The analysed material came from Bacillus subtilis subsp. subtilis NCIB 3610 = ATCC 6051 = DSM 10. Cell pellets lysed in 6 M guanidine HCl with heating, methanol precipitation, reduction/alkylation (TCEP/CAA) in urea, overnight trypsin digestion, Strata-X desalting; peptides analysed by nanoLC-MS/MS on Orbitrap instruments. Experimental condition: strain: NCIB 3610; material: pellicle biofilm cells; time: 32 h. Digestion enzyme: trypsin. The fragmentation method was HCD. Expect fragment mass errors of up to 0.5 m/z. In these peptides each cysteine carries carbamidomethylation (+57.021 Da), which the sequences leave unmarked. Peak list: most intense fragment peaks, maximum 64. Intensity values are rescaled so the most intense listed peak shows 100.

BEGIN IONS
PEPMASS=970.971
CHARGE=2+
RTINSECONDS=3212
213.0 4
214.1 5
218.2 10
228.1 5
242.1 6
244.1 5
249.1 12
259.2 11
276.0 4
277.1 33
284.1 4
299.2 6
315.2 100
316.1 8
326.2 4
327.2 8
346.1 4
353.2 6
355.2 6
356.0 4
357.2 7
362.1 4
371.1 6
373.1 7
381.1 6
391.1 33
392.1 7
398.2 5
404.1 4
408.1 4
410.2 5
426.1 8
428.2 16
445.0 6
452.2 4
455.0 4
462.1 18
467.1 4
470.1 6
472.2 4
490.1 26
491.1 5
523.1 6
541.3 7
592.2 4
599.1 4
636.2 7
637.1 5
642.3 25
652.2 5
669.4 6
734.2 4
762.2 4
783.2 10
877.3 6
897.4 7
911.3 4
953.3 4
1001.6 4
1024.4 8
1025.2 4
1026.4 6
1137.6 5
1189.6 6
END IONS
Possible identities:
* M[+15.9949]ENVFDYEDIQLIPAK: 99%
PTMs: oxidation on M1
Molecular formula: C87H133N19O29S
Theoretical neutral mass: 1939.9237 Da
Protein's organism: Bacillus subtilis
Measured neutral mass: 1939.927 Da
Order taken from the database: M1-E2, F5-D6, Y7-I10, A15-K16
Annotated peaks:
218.2,y2+
315.2,y3+
428.2,y4+
541.3,y5+
669.4,y6+
1189.6,y10+
277.1,b2+
391.1,b3+
490.1,b4+
410.2,y4-H2O+
373.1,b3-H2O+
472.2,b4-H2O+
734.2,b6-H2O+
1026.4,b8-H2O+
249.1,a2+
462.1,a4+
392.1,b3+ 13C
491.1,b4+ 13C